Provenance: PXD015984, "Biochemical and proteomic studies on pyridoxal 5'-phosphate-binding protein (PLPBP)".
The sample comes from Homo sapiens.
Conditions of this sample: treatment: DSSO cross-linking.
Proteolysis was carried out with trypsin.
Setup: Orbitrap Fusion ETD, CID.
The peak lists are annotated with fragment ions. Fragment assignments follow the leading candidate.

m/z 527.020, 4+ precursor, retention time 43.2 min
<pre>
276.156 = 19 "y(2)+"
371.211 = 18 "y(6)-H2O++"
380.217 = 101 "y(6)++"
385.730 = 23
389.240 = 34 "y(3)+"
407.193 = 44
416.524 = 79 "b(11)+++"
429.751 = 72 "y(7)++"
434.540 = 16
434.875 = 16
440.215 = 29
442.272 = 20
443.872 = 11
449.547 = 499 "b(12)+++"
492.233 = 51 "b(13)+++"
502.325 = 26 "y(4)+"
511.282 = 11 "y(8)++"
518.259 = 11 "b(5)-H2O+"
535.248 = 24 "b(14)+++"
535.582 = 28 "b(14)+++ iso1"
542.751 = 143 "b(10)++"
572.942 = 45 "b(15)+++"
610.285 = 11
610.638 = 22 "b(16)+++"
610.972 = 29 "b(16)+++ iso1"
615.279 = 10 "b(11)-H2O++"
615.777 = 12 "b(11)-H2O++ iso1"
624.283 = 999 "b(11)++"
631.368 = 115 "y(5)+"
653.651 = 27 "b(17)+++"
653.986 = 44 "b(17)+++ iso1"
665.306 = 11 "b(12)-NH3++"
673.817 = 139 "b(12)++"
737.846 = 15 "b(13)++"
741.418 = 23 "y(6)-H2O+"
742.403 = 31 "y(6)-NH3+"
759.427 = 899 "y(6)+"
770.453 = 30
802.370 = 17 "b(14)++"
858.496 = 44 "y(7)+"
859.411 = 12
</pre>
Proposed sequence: GHGQRTFGENYVQELLEK
Assignment confidence: high, 90%
Modifications: none | Molecular formula: C92H141N27O30 | Calculated mass: 2104.0338 Da | Share of listed intensity explained: 94% | Bonds covered: 8 of 17 | Protein match: Pyridoxal phosphate homeostasis protein (PLPBP, O94903) | Location: 59-76 | Measured neutral mass: 2104.051 Da | Residues whose order the peaks leave open: G1-N10